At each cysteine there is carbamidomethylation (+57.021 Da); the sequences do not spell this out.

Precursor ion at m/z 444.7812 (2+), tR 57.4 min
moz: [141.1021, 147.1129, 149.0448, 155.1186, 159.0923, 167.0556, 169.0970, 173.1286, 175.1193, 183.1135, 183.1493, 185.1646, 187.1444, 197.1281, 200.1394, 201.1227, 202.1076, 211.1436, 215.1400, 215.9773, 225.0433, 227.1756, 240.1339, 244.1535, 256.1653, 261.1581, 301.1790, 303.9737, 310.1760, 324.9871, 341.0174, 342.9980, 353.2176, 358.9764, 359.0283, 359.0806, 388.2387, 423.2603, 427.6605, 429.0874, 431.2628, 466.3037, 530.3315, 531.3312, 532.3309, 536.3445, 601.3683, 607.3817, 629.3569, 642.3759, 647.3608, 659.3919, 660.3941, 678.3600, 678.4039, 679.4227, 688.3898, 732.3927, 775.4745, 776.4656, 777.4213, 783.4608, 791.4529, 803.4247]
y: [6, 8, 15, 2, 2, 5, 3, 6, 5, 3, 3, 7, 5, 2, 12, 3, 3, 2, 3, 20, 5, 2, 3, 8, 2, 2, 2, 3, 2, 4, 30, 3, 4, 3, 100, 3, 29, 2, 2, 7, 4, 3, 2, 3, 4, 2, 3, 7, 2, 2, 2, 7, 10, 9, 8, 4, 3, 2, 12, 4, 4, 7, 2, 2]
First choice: IPAAILYK [confident]
Chemical formula: C44H73N9O10
Calculated monoisotopic mass: 887.5480 Da
Precursor error: -0.2 ppm
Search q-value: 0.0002
Protein: tRNA (guanine(37)-N(1))-methyltransferase (TRMT5, Q3MHN8)
Protein positions: 467-474
Protein's organism: Bos taurus
Measured neutral mass: 887.548 Da
Stretches of unproven order: none
Fragment assignments:
147.1129,y1
183.1493,a2
211.1436,b2
310.1760,y2
353.2176,b4
388.2387,y7++
423.2603,y3
466.3037,b5
536.3445,y4
607.3817,y5
775.4745,y7

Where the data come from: The sample under study is from Bos taurus. Conditions of this sample: material: testes parenchyma. Proteolytic enzyme: trypsin. Spectra from Q Exactive, fragmentation method HCD.